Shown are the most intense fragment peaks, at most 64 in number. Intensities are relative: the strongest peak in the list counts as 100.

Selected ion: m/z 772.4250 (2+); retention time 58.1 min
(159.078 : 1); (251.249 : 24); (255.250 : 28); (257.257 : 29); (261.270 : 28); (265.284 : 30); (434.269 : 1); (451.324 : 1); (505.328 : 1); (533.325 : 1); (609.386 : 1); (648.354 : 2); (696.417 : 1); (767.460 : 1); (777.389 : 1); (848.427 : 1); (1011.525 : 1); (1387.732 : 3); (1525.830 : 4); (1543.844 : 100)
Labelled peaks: 451.324: y1, 505.328: a2, 533.325: b2, 609.386: y3, 648.354: b3, 696.417: y4, 767.460: y5, 777.389: b4, 848.427: b5, 1011.525: y7, 1543.844: p
Rank 1: [TMTpro]-EVDEASGTK[TMTpro], probability 90%
Monoisotopic mass: 1542.8386 Da; Cleavages seen: 6 of 8; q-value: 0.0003; Observed mass: 1542.835 Da

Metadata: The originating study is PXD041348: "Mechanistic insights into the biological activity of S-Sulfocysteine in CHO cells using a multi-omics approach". Species: Cricetulus griseus. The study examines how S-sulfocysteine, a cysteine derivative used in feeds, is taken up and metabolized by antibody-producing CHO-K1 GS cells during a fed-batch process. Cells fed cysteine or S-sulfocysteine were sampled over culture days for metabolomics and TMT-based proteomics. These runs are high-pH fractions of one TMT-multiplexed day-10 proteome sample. Sample conditions: run type: fraction series; strain: CHO-K1 GS; material: cells; extract: tryptic peptides, high pH reversed-phase fraction; fraction: fraction 1. Digested with trypsin. The data come from timsTOF Pro.